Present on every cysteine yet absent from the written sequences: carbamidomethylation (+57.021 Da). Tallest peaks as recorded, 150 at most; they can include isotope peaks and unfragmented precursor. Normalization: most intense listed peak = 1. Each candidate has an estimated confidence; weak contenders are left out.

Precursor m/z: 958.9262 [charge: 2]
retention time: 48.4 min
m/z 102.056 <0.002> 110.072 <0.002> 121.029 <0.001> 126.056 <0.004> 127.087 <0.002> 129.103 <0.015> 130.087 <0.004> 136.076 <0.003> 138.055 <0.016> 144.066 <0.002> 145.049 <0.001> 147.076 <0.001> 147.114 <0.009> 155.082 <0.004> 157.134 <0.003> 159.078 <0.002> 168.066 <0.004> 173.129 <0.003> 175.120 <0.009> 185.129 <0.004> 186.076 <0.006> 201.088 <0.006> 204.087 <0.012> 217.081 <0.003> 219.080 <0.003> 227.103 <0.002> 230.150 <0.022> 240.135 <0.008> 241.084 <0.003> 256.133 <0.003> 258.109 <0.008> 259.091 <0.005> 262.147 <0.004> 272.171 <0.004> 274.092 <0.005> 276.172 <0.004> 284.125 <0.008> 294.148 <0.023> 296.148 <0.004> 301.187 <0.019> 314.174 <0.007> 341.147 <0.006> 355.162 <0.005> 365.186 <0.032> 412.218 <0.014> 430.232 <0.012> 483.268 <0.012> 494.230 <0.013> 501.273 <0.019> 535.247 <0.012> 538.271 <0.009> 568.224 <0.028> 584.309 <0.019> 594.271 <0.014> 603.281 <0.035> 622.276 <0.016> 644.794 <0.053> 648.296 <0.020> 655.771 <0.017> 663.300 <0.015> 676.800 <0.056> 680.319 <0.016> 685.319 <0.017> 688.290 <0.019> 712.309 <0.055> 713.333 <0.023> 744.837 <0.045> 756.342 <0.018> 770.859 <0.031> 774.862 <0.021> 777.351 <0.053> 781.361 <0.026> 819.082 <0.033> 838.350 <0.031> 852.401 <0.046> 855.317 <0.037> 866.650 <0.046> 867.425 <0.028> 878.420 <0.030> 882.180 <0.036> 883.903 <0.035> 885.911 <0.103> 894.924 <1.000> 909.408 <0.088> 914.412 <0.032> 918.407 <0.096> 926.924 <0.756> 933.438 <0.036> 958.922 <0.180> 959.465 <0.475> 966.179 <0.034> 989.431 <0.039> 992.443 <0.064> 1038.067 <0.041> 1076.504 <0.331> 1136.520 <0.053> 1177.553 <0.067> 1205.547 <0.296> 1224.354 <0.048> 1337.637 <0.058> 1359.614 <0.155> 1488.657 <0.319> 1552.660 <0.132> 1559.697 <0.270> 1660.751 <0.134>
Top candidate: LAEQAERYDEM(+15.99)AEAM(+15.99)K
Estimated confidence: very likely
Bond coverage: 9 of 15
Protein match: 14-3-3 protein (BN1205_049880, B9Q0N7)
Protein positions: 75-90
Measured neutral mass: 1915.838 Da
Peaks accounted for:
* 926.924 = p-64^2
* 1076.504 = b9
* 1488.657 = b13-64
* 1205.547 = b10
* 1559.697 = b14-64
* 958.922 = p^2
* 1359.614 = b12-64
* 1552.660 = b13
* 1177.553 = a10
* 676.800 = b11^2
* 712.309 = y6
* 777.351 = y7-64
* 603.281 = b10^2
* 365.186 = y3
* 294.148 = y2
* 230.150 = y2-64
* 301.187 = y3-64
* 129.103 = y1-18
* 594.271 = b10-18^2
* 494.230 = y4
* 430.232 = y4-64
* 147.114 = y1
* 314.174 = b3
* 130.087 = y1-17
* 185.129 = b2
* 136.076 = immonium Y
* 157.134 = a2
* 102.056 = immonium E

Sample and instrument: Species listed for the study: Homo sapiens and Toxoplasma gondii RH. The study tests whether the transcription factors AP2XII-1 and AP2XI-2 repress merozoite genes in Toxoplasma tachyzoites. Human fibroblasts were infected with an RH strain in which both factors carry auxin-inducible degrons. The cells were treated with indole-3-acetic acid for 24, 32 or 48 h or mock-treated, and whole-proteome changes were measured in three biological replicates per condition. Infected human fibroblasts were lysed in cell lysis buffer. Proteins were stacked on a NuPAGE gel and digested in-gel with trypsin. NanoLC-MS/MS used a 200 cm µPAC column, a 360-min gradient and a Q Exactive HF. The sample: strain: RH AP2XII-1 mAID / AP2XI-2 mAID; material: infected human foreskin fibroblast cells; genotype: AP2XII-1 and AP2XI-2 conditional double knockdown (auxin-inducible degron); treatment: indole-3-acetic acid (AP2 depletion); time: 48 h; medium: DMEM with 10% fetal bovine serum. The digesting enzyme was trypsin. MS/MS acquired on Q Exactive HF.